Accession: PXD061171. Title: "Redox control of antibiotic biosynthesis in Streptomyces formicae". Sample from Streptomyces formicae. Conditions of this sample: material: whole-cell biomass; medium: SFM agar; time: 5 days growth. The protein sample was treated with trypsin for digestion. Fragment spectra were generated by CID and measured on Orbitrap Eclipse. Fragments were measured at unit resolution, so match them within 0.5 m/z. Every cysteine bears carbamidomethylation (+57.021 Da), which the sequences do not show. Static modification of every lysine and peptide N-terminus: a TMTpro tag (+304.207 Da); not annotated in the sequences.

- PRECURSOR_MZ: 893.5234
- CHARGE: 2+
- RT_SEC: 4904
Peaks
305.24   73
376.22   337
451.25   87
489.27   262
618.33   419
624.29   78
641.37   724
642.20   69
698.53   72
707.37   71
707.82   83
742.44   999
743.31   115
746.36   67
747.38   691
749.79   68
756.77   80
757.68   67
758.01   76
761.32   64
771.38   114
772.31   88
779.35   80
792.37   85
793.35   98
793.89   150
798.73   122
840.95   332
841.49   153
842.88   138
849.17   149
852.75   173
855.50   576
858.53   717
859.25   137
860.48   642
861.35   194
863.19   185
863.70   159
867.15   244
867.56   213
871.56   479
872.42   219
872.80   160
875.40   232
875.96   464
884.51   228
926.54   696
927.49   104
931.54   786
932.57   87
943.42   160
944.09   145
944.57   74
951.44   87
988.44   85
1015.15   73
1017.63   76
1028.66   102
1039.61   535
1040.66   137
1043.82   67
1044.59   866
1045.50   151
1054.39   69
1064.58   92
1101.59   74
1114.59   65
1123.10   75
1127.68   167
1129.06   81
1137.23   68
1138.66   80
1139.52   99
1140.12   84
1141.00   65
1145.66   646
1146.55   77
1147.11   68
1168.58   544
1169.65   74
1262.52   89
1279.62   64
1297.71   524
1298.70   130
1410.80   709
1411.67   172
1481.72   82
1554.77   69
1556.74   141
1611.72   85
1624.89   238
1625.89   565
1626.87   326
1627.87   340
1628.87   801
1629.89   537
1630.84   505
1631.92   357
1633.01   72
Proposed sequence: ALEELAITPAQVAR
Confidence: 0.99
Modifications: only the fixed ones; Error: +0.1 ppm; Matched intensity: 50%; Bond coverage: 8 of 13; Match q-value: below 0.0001; Protein match: Aspartyl/glutamyl-tRNA(Asn/Gln) amidotransferase subunit B (gatB, A0A291QGN3); Species: Streptomyces formicae; Precursor neutral mass: 1785.032 Da; Residues the ladder does not order: P9-R14
Fragment annotation: 641.37 (y6), 742.44 (y7), 855.50 (y8), 926.54 (y9), 1039.61 (y10), 1168.58 (y11), 1297.71 (y12), 1410.80 (y13), 376.22 (b1), 489.27 (b2), 618.33 (b3), 747.38 (b4), 860.48 (b5), 931.54 (b6), 1044.59 (b7), 1145.66 (b8), 624.29 (y6-NH3), 1279.62 (y12-H2O), 1127.68 (b8-H2O), 884.51 (precursor-H2O²⁺), 642.20 (y6 isotope), 743.31 (y7 isotope), 861.35 (b5 isotope), 927.49 (y9 isotope), 932.57 (b6 isotope), 1040.66 (y10 isotope), 1045.50 (b7 isotope), 1146.55 (b8 isotope), 1169.65 (y11 isotope), 1298.70 (y12 isotope), 1411.67 (y13 isotope)